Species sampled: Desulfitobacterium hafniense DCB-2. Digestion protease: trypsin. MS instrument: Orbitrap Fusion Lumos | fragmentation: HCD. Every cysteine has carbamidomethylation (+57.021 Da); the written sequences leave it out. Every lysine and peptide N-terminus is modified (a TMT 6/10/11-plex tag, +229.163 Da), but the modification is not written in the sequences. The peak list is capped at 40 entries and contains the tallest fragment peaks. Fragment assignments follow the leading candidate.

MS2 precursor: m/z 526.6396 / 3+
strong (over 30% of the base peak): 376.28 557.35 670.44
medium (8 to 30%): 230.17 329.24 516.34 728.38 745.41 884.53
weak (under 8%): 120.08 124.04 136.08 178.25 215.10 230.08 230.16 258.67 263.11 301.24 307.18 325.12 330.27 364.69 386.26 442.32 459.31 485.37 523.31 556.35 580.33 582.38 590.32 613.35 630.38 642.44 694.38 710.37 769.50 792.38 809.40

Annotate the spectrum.
376.28 [y1 +K]; 523.31 [y2 +M(+15.99)]; 580.33 [y3 +G]; 694.38 [y4 +N]; 809.40 [y5 +D]; 329.24 [b1 +V]; 442.32 [b2 +L]; 557.35 [b3 +D]; 670.44 [b4 +I]; 769.50 [b5 +V]; 884.53 [b6 +D]; 459.31 [y2-CH4SO]; 516.34 [y3-CH4SO]; 630.38 [y4-CH4SO]; 745.41 [y5-CH4SO]; 792.38 [y5-NH3]; 301.24 [a1]; 642.44 [a4]; 215.10 [internal-VD]; 230.08 [internal-DN]; 230.17 [intact tag]

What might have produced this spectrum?
VLDIVDNGM(+15.99)K
Est. probability: 99%
Lower-ranked matches: none in contention

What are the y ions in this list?
y1, y2, y3, y4 and y5.

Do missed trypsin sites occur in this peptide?
No site was missed.